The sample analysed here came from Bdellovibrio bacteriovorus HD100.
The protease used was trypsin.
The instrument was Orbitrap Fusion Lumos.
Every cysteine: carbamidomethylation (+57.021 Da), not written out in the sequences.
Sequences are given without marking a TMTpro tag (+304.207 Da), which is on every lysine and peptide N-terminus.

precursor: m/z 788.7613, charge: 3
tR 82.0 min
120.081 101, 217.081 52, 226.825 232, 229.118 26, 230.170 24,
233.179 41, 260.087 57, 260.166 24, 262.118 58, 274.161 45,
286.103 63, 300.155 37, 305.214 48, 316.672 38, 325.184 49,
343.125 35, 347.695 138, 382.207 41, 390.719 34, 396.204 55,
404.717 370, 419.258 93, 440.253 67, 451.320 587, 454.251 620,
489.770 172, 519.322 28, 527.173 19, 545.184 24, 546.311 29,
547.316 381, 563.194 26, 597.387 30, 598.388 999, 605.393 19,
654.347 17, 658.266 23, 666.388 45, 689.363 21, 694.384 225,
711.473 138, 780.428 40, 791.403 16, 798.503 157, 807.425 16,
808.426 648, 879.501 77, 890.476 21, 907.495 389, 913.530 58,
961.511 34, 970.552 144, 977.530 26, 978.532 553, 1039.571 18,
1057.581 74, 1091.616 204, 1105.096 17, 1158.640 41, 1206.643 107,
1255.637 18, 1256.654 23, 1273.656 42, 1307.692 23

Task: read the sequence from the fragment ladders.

The precursor sits at m/z 788.7613 with charge 3+, so the neutral mass is 2363.262 Da.

y ladder as read from the C-terminus, with water plus a proton (19.018) as the base:
y1 451.320: +432.302 = K(+304.21)
y2 598.388: +147.068 = F
y3 711.473: +113.085 = L/I
y4 798.503: +87.030 = S
y5 913.530: +115.027 = D
y6 970.552: +57.022 = G
y7 1057.581: +87.029 = S
y8 1158.640: +101.059 = T
y9 1273.656: +115.016 = D
Beyond the last y ion, up to the whole peptide (MH+): 1090.61 = a stretch that the mass alone does not identify

Here is the b series, read from the N-terminus and starting from a proton (1.007):
b1 419.258: +418.251 = N with the terminal +304.21
b2 547.316: +128.058 = Q
b3 694.384: +147.068 = F
b4 808.426: +114.042 = N
b5 907.495: +99.069 = V
b6 978.532: +71.037 = A
b7 1091.616: +113.084 = L/I
b8 1206.643: +115.027 = D
b9 1307.692: +101.049 = T

NQFNVAIDTSGDSLFK is the matched peptide, and its calculated mass is 2363.262 Da. Note that the steps do not separate L from I.

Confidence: 0.99
Fragment assignments:
- 451.320: y1
- 598.388: y2
- 711.473: y3
- 798.503: y4
- 913.530: y5
- 970.552: y6
- 1057.581: y7
- 1158.640: y8
- 1273.656: y9
- 419.258: b1
- 547.316: b2
- 694.384: b3
- 808.426: b4
- 907.495: b5
- 978.532: b6
- 1091.616: b7
- 1206.643: b8
- 1307.692: b9
- 1039.571: y7-H2O
- 1255.637: y9-H2O
- 791.403: b4-NH3
- 890.476: b5-NH3
- 961.511: b6-NH3
- 519.322: a2
- 666.388: a3
- 780.428: a4
- 879.501: a5
- 217.081: DT internal
- 229.118: ID internal
- 260.087: SGD internal
- 262.118: FN internal
- 300.155: AID internal
- 120.081: Imm-F
- 305.214: cleaved tag